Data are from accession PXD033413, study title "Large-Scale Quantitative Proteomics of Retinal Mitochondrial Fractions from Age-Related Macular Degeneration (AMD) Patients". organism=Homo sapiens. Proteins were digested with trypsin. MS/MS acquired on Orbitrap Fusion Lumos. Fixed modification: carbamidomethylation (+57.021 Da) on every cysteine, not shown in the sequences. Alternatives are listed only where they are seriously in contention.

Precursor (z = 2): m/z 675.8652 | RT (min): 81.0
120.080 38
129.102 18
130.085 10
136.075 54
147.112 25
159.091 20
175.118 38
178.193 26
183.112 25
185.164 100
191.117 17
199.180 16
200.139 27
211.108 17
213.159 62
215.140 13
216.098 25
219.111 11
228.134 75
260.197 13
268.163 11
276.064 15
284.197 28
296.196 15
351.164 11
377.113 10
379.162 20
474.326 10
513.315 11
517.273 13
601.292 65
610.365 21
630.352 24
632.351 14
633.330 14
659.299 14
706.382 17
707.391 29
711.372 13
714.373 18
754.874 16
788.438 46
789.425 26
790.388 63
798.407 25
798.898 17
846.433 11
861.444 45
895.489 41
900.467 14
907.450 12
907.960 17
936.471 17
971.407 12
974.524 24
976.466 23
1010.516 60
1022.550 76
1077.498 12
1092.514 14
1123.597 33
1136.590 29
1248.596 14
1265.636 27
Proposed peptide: LNLDGSNYTLLK (prob. 0.99)
Mods: none; Chemical formula: C60H99N15O20; Calculated monoisotopic mass: 1349.7191 Da; Precursor mass error: -2.4 ppm; Intensity explained: 24%; Bonds covered: 6 of 11; Source protein: Prolow-density lipoprotein receptor-related protein 1 (LRP1, Q07954); Protein positions: 3042-3053; Protein's organism: Homo sapiens; Precursor neutral mass: 1349.716 Da; Order not fixed by the main ion series: L1-N2, G5-Y8, T9-L10
Identified fragments: 129.102 is y1-H2O, 130.085 is y1-NH3, 136.075 is immonium Y, 147.112 is y1, 200.139 is a2, 211.108 is b2-NH3, 228.134 is b2, 260.197 is y2, 379.162 is int. NYT, 474.326 is y4, 895.489 is y8, 1010.516 is y9, 1123.597 is y10
Looks chimeric with: LVAFSSGVENPHGVWAVTR, 3+, precursor 676.02. Ions: 175.118 is y1, 213.159 is b2, 284.197 is b3, 632.351 is y5, 788.438 is y7, 1022.550 is y9, 1136.590 is y10, 1265.636 is y11